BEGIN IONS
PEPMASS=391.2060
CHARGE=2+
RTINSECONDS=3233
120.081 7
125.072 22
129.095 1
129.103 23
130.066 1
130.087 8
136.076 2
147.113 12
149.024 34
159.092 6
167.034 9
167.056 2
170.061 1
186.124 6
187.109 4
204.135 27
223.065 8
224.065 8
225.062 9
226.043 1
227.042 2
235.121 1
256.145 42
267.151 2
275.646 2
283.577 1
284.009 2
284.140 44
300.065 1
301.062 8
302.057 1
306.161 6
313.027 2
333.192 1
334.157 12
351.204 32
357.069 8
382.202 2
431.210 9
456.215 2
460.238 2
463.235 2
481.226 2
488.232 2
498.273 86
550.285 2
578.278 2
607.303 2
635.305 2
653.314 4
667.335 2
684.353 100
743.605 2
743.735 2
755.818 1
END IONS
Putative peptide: PWFFGK (0.98)
Modified residues: none
Formula: C42H52N8O7
Error: +2.0 ppm
Matched intensity: 75%
Bond coverage: 5 of 5
Order not shown by the fragments: none
Ion assignments: {"120.081": "immonium F", "129.103": "y1-H2O", "130.087": "y1-NH3", "147.113": "y1", "159.092": "immonium W", "186.124": "y2-H2O", "187.109": "y2-NH3", "204.135": "y2", "256.145": "a2", "284.140": "b2", "306.161": "internal-WF-CO", "333.192": "y3-H2O", "334.157": "internal-WF", "351.204": "y3", "382.202": "precursor-H2O²⁺", "431.210": "b3", "481.226": "internal-WFF", "498.273": "y4", "550.285": "a4", "578.278": "b4", "607.303": "a5", "635.305": "b5", "684.353": "y5"}

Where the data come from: Sample organism: Homo sapiens. Tandem mass spectra were obtained by HCD.